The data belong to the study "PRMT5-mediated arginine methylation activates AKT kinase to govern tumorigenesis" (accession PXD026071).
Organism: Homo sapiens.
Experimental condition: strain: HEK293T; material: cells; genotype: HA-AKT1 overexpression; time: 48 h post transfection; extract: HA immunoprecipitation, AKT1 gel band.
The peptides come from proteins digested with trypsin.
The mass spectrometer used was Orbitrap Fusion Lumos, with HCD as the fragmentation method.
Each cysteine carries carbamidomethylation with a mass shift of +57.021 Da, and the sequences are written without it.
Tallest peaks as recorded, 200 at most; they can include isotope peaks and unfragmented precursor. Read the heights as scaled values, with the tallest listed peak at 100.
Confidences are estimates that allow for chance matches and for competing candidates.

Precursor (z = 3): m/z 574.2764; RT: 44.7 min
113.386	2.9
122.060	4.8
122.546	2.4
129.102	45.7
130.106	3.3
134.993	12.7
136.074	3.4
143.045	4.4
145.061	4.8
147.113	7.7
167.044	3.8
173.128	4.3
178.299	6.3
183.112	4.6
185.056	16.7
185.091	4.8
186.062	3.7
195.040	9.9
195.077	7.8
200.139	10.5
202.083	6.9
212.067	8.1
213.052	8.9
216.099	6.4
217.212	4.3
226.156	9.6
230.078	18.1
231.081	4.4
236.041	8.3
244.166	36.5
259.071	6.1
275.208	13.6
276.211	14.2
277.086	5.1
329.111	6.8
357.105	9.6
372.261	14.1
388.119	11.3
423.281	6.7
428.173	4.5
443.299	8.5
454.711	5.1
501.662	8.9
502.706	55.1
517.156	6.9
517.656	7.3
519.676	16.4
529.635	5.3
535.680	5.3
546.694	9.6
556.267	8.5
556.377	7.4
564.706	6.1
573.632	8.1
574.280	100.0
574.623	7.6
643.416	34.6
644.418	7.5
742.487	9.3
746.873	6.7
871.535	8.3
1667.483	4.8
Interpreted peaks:
147.113,y1 +K
244.166,y2 +P
372.261,y3 +K
443.299,y4 +A
556.377,y5 +L
643.416,y6 +S
742.487,y7 +V
230.078,b2 +DN
129.102,y1-H2O
226.156,y2-H2O
212.067,b2-H2O
213.052,b2-NH3
357.105,b4-NH3
202.083,a2
216.099,SGA internal
130.106,y1-H2O isotope
231.081,b2 isotope
644.418,y6 isotope
Proposed peptide: DNSGAEEM[+15.9949]EVSLAKPK, 99%
Formula: C70H117N19O29S | Theoretical neutral mass: 1719.7985 Da | Error: +5.1 ppm | Cleavages seen: 8 of 15 | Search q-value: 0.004 | Protein: RAC-alpha serine/threonine-protein kinase (AKT1, P31749) | Protein positions: 127-142 | Protein's organism: Homo sapiens | Observed mass: 1719.807 Da | Cleavage: one end was not made by the enzyme